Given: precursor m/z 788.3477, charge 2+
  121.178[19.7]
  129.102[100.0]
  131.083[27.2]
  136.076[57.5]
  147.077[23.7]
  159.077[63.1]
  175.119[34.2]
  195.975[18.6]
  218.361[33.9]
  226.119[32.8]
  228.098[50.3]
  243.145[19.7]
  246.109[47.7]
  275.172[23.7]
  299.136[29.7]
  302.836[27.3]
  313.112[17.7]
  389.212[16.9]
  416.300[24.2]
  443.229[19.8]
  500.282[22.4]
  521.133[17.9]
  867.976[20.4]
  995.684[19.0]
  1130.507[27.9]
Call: TGSAEGYAYTDANKQ
Estimated probability: 90%
Also possible: none found
Formula: C66H98N18O27; Mass error: -2.6 ppm; Share of listed intensity explained: 51%; Cleavages seen: 6 of 14; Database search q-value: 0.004; Measured neutral mass: 1574.681 Da; Termini: one end was not made by the enzyme; Stretches of unproven order: T1-G2, A4-E5, G6-A12
Interpreted peaks:
131.083  a2+
136.076  immonium Y
147.077  y1+
159.077  b2+
228.098  b3-H2O+
243.145  NK internal
246.109  b3+
275.172  y2+
299.136  b4-H2O+
389.212  y3+
443.229  y4-NH3+
1130.507  y10+

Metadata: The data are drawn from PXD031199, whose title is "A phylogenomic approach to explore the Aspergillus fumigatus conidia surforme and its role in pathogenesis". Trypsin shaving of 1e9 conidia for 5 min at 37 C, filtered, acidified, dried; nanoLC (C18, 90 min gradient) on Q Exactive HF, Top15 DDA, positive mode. The sample: material: conidial surface peptides (trypsin shaving); medium: potato dextrose agar. enzyme=trypsin. Instrument: Q Exactive HF.